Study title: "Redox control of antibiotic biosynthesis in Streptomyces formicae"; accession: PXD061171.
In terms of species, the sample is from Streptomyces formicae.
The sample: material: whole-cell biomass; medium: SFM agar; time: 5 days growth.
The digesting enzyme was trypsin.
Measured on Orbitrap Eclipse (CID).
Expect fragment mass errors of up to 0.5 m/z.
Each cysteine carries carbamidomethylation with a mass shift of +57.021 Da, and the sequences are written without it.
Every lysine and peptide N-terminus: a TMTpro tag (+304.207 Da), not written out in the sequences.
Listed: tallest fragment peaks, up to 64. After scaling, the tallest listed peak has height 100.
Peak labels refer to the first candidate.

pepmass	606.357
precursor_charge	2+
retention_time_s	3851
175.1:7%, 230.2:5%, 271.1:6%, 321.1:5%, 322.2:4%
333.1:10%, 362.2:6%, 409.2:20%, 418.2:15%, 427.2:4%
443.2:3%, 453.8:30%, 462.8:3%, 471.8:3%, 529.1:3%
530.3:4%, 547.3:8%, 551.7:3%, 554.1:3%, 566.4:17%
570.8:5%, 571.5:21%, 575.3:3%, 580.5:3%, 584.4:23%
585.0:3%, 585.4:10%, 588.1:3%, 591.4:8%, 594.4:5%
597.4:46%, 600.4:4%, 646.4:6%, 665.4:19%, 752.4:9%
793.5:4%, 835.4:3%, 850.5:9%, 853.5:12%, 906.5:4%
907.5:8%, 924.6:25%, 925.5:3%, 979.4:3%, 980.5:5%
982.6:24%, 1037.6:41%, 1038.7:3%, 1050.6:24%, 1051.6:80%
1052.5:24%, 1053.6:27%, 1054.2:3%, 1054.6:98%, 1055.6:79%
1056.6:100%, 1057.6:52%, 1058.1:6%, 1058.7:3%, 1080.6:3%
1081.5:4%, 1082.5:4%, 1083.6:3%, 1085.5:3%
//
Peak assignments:
precursor-H2O^2+ 597.4
b8 1037.6
b7 924.6
b4 665.4
b3 566.4
b6 853.5
y8 850.5
b5 752.4
b7-NH3 907.5
y5 547.3
y1 175.1
y6 646.4
y2-NH3 271.1
b1 362.2
b7-H2O 906.5
y7 793.5
y5-NH3 530.3
b6-H2O 835.4
b8 isotope 1038.7
b7 isotope 925.5
y4-NH3 443.2
What it could be:
* GGFVSTALR 0.99
Explained intensity: 25%; Bond coverage: 8 of 8; Observed mass: 1210.699 Da; Stretches of unproven order: none